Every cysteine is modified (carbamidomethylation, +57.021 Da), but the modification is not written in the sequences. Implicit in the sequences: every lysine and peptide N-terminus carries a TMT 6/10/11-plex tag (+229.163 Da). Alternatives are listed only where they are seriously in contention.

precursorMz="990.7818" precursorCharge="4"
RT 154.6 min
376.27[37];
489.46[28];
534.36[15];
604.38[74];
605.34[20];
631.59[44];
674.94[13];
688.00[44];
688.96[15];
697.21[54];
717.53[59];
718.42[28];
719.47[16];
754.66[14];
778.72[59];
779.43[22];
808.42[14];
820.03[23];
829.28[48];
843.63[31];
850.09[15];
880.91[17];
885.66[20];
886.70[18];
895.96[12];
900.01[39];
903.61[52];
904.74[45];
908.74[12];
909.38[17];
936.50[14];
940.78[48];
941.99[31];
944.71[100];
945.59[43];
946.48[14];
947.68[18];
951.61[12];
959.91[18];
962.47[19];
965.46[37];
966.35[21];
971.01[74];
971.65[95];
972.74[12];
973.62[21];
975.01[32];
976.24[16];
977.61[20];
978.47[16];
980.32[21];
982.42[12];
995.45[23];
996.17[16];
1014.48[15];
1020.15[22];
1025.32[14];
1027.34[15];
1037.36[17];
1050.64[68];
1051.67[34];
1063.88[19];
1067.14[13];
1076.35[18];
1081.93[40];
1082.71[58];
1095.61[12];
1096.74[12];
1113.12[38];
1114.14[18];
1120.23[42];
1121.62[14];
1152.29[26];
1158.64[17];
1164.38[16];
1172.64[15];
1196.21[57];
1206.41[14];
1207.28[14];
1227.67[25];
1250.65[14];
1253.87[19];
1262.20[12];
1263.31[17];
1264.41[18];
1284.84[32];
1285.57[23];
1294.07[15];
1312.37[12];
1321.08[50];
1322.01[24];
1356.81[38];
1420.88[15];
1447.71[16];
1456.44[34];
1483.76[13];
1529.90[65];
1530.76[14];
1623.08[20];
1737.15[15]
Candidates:
#1 HLQTVQQNTIYTCATPLQEALAQAFWIDIK	0.99
Mods: only the fixed ones
Elemental formula: C174[13C]8H285N43[15N]2O51S
Precursor mass error: -1.0 ppm
Matched intensity: 30%
Cleavages seen: 15 of 29
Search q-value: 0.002
Protein match: Kynurenine--oxoglutarate transaminase 3 (KYAT3, Q6YP21)
Protein positions: 301-330
Observed mass: 3959.098 Da
Order not fixed by the main ion series: H1-Q6, Q7-I10, C13-A14, T15-Q18, E19-A20, A22-Q23
Peak annotations:
- 376.27: y1
- 489.46: y2
- 604.38: y3
- 605.34: y3 iso1
- 697.21: b10^2
- 717.53: y4
- 718.42: y4 iso1
- 778.72: b11^2
- 829.28: b12^2
- 903.61: y5
- 936.50: b6
- 944.71: b14^2
- 1037.36: y16^2
- 1050.64: y6
- 1051.67: y6 iso1
- 1121.62: y7
- 1164.38: b18^2
- 1264.41: b20^2
- 1284.84: y20^2
- 1321.08: b21^2

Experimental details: Sample species: Homo sapiens. Cleavage enzyme: trypsin. Data were collected with CID fragmentation on Orbitrap Fusion Lumos. The fragment scans are low resolution (about ±0.5 m/z).